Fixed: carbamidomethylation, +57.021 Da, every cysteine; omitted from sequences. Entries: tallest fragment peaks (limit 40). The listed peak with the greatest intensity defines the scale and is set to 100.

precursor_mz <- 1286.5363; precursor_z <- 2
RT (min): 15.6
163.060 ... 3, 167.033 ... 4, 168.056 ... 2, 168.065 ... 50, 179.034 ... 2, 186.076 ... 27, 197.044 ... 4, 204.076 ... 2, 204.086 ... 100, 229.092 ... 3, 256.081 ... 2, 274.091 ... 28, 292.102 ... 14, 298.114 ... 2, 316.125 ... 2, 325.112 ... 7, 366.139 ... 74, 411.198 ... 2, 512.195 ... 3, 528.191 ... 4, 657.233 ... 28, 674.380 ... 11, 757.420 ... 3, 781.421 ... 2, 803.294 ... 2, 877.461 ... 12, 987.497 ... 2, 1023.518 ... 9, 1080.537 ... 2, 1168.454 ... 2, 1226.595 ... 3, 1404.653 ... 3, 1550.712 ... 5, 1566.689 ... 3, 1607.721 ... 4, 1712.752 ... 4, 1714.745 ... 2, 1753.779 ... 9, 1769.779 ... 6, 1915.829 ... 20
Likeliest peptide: no confident match
Observed mass: 2571.058 Da

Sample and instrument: Digest: trypsin. Fragmentation technique: HCD.